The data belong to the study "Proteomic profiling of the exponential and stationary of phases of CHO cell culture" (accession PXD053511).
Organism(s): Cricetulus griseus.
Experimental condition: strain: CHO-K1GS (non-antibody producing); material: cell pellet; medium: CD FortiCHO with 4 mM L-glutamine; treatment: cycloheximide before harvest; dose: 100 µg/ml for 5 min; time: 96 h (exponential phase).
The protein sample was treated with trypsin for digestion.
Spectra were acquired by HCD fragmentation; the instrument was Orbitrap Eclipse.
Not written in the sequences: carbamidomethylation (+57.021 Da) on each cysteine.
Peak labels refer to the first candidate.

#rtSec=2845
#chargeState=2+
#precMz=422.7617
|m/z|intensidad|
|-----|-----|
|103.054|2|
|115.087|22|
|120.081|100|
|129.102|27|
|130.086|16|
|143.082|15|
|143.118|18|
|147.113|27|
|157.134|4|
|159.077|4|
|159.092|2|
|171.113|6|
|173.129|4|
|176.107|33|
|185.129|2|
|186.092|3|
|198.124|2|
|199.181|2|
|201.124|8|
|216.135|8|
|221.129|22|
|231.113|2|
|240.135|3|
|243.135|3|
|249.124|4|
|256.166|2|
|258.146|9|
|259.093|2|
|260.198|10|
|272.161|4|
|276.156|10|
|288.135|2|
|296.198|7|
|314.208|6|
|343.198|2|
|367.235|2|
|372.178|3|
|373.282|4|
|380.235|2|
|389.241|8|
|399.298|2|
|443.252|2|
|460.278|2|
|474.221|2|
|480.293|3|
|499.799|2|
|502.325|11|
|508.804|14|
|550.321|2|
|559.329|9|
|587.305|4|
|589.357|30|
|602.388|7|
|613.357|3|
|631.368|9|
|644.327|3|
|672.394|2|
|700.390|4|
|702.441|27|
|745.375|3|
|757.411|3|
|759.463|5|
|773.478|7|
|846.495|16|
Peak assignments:
147.11	y1
276.16	y2
389.24	y3
502.33	y4
589.36	y5
702.44	y6
773.48	y7
143.08	b2
256.17	b3
343.20	b4
129.10	y1-18
130.09	y1-17
258.15	y2-18
115.09	a2
272.16	ALS internal
296.20	LSL-18 internal
314.21	LSL internal
443.25	SLIE internal
Best match: AALSLIEK
Match confidence: very strong
Modified residues: none; Calculated monoisotopic mass: 843.5066 Da; Explained intensity: 40%; Observed mass: 843.509 Da
Likely interfering peptide: FTGLSKEELLK/3 at m/z 422.24, with b2 249.12, y2 260.20, y3 373.28, y5 631.37, y6 759.46, y7 846.50